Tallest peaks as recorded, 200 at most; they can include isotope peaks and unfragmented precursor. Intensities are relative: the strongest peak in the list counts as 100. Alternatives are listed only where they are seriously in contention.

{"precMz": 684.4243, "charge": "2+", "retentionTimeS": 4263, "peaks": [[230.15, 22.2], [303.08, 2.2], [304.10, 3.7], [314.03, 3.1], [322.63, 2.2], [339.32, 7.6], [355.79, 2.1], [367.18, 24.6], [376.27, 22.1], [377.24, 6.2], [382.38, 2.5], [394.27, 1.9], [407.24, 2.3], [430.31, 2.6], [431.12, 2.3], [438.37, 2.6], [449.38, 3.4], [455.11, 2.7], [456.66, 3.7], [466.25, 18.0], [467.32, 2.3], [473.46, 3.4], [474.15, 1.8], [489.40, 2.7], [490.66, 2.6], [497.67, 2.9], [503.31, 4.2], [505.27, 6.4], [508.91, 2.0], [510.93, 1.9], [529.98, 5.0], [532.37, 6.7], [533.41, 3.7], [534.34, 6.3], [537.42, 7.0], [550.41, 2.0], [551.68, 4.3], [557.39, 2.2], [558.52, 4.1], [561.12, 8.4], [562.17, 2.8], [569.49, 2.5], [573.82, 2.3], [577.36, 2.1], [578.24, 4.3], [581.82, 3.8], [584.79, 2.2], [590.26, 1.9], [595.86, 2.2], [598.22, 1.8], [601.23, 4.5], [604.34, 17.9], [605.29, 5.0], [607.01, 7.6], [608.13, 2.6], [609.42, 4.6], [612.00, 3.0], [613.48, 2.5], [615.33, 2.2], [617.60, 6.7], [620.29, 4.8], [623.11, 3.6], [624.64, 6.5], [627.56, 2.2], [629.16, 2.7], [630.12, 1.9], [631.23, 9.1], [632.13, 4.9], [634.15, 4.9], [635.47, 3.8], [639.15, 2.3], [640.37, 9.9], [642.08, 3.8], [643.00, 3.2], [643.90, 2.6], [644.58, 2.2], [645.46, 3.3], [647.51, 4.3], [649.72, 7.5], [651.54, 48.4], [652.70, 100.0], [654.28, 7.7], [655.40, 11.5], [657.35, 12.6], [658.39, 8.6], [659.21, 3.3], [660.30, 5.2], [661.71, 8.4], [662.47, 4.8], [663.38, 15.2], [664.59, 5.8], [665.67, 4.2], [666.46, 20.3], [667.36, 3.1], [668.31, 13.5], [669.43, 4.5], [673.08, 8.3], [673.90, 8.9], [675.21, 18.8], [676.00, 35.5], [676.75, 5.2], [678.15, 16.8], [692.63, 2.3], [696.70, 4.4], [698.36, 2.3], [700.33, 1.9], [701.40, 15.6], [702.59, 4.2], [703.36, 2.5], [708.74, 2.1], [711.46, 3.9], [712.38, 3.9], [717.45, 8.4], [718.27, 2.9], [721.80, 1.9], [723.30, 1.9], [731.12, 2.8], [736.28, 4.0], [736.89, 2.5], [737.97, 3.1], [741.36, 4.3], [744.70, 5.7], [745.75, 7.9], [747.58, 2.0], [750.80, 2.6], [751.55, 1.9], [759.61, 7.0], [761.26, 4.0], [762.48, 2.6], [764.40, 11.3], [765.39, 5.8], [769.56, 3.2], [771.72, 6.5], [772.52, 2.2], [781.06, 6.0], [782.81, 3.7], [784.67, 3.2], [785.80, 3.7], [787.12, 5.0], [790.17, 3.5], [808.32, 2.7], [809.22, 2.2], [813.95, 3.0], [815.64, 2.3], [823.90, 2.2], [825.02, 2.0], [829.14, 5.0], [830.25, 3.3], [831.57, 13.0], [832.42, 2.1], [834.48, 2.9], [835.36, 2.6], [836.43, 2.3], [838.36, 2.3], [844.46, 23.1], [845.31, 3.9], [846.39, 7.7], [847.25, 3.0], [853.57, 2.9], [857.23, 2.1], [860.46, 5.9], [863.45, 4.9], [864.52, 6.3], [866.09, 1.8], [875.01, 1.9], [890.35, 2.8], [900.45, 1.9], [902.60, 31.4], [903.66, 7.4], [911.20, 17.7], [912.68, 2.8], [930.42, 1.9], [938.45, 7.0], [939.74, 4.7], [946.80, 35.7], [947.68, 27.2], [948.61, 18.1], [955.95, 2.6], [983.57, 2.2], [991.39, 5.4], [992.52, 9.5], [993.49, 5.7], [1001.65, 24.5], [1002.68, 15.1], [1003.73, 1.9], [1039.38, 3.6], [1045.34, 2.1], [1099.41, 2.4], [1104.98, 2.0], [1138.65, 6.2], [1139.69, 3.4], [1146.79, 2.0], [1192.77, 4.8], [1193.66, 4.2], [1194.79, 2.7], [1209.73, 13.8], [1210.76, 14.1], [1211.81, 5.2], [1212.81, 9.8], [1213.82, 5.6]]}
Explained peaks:
y_1 376.27
y_2 505.27
y_3 604.34
y_4 717.45
y_5 831.57
y_6 902.60
y_7 1001.65
b_1 367.18
b_2 466.25
b_3 537.42
b_4 651.54
b_5 764.40
b_6 863.45
b_7 992.52
y_1 isotope 377.24
b_2 isotope 467.32
y_3 isotope 605.29
y_4 isotope 718.27
b_5 isotope 765.39
y_5 isotope 832.42
y_6 isotope 903.66
b_7 isotope 993.49
y_7 isotope 1002.68
Sequences that fit:
1. (tmt)-HVANIVEK(tmt) [secure, 99%]
Modified residues: a TMT 6/10/11-plex tag on the N-terminus and a TMT 6/10/11-plex tag on K8
Monoisotopic mass: 1366.8338 Da
Precursor mass error: +0.2 ppm
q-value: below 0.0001
From protein: Tripartite motif-containing protein 5 (TRIM5, Q9C035)
Residues: 72-79
Organism: Homo sapiens
Precursor neutral mass: 1366.834 Da

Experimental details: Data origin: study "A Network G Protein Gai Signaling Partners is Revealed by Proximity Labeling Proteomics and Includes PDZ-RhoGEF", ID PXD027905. Sample organism: Homo sapiens. Proteolysis: trypsin. Spectra were recorded on Orbitrap Fusion using CID fragmentation. Fragment tolerance: 0.5 m/z.